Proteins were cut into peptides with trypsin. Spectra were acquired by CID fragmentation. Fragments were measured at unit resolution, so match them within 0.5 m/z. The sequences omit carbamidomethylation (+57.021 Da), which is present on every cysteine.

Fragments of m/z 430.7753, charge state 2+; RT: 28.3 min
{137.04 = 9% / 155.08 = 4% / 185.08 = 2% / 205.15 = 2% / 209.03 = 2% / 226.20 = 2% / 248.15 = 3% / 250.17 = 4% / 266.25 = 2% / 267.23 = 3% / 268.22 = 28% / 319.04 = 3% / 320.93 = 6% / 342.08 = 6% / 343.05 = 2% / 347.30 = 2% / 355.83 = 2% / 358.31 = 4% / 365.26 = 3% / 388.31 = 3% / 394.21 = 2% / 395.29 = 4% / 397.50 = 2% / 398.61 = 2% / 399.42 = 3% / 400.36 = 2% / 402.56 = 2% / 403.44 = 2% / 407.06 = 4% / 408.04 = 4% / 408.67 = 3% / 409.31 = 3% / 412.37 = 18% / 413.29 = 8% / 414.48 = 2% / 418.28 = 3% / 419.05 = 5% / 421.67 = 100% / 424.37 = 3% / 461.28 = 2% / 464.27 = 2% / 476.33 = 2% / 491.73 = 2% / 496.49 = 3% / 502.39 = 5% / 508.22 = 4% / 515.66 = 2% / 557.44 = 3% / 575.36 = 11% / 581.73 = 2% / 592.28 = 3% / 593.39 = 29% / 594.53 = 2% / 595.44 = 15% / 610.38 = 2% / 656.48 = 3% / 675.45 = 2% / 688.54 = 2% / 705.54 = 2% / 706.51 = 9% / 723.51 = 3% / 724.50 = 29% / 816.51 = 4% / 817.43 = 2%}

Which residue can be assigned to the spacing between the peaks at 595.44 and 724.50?
Here the gap is 129.06, a match for glutamate (E) with its residue mass of 129.04.

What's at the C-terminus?
That is lysine (K).

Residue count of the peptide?
A total of 7 residues.

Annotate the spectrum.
{"137.04": "y1-H2O+", "155.08": "y1+", "248.15": "b2-H2O+", "268.22": "y2+", "347.30": "b3-H2O+", "365.26": "b3+", "421.67": "parent-H2O++", "496.49": "y4+", "575.36": "b5-H2O+", "593.39": "b5+", "594.53": "b5+ isotope", "595.44": "y5+", "688.54": "b6-H2O+", "706.51": "b6+", "724.50": "y6+"}

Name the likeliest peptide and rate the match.
1. K(+8)EVVELK(+8) - almost certain

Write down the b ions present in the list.
b3, b5 and b6.

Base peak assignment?
The peak at m/z 421.67 is parent-H2O++: the whole peptide after loss of water.